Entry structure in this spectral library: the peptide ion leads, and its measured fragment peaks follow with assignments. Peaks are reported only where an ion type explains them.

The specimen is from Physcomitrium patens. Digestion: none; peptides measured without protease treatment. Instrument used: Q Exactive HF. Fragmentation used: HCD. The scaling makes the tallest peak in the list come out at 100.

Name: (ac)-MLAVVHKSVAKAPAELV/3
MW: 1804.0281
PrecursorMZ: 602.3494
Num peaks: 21
146.063 20 a(1)
174.058 17 b(1)
231.170 35 y(2)
287.142 61 b(2)
298.140 16 int PAE
358.180 50 b(3)
457.249 25 b(4)
528.304 16 y(5)
616.363 10 y(12)-H2O^2
625.368 21 y(12)^2
665.899 10 y(13)-H2O^2
674.902 11 y(13)^2
723.420 16 b(14)^2
724.435 29 y(14)^2
759.955 62 y(15)^2
787.940 100 b(15)^2
798.473 12 y(8)
816.498 47 y(16)^2
844.482 37 b(16)^2
984.574 14 y(10)
1112.669 13 y(11)
Estimated probability: 99%